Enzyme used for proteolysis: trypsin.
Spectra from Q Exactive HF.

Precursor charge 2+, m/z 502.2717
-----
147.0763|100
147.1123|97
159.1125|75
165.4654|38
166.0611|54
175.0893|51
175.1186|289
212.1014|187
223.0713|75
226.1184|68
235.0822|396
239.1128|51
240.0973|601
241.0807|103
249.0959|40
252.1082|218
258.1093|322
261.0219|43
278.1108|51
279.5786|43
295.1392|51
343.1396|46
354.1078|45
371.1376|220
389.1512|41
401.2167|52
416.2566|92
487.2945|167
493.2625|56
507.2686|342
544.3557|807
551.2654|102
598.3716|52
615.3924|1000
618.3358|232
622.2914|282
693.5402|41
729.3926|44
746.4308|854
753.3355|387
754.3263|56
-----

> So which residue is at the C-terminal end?
Lysine, symbol K.

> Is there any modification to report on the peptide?
No modifications to list.

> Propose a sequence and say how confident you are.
{"EQMAGALRK": "firm"}

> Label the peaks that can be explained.
ion	m/z
y1+	147.1123
b2-H2O+	240.0973
b2-NH3+	241.0807
b2+	258.1093
b3-H2O+	371.1376
b3+	389.1512
precursor-H2O++	493.2625
y5+	544.3557
y6-NH3+	598.3716
y6+	615.3924
y7+	746.4308

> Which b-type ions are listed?
b2 and b3.

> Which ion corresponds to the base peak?
The ion y6+ gives the peak at m/z 615.3924; it corresponds to the last 6 residues (AGALRK), charge 1+.